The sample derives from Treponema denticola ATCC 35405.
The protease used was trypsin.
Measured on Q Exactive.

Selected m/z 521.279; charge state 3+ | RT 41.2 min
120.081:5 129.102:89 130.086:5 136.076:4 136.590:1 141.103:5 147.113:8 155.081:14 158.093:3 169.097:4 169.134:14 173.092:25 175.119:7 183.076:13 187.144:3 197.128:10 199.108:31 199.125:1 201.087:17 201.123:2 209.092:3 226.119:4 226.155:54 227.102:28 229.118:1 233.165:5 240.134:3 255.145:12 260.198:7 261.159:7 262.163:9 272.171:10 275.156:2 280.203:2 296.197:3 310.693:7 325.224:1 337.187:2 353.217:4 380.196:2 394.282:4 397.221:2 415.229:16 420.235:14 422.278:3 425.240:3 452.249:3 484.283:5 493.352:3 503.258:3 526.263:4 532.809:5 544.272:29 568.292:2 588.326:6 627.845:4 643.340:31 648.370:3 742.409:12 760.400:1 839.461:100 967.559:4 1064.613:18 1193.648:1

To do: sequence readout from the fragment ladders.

The precursor at m/z 521.279, charge 3+, has a neutral mass of 1560.815 Da.

Beginning at water plus a proton (19.018), read the y ions from the C-terminus:
y1 175.119: +156.101 = R
y2 272.171: +97.052 = P
y3 415.229: +143.058 = E(+14.02)
y4 544.272: +129.043 = E
y5 643.340: +99.068 = V
y6 742.409: +99.069 = V
y7 839.461: +97.052 = P
y8 967.559: +128.098 = K
y9 1064.613: +97.054 = P
y10 1193.648: +129.035 = E
Final y -> MH+: 368.17 = an unresolved gap

From these steps alone: <gap 368.17>EPKPVVEE(me)PR.

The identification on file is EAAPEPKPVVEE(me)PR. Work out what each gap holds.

EAAP weighs 368.170, for the gap of 368.17.
The whole peptide comes to 1560.815 Da, against 1560.815 measured.

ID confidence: highly likely
Assigned peaks: {"175.119": "y1", "272.171": "y2", "136.590": "y2++", "415.229": "y3", "544.272": "y4", "643.340": "y5", "742.409": "y6", "839.461": "y7", "420.235": "y7++", "967.559": "y8", "484.283": "y8++", "1064.613": "y9", "532.809": "y9++", "1193.648": "y10", "201.087": "b2", "158.093": "y1-NH3", "255.145": "y2-NH3", "397.221": "y3-H2O", "526.263": "y4-H2O", "588.326": "y10-H2O++", "183.076": "b2-H2O", "173.092": "a2", "141.103": "int(AP-CO)", "169.097": "int(AP)", "169.134": "int(PV-CO)", "197.128": "int(PV)", "199.108": "int(PE-CO)", "201.123": "int(VE-CO)", "209.092": "int(PE-H2O)", "226.155": "int(PK)", "227.102": "int(PE)", "229.118": "int(VE)", "240.134": "int(AAP)", "296.197": "int(PVV)", "325.224": "int(KPV)", "422.278": "int(PKPV)", "425.240": "int(PVVE)", "452.249": "int(PEPK)", "648.370": "int(PEPKPV)"}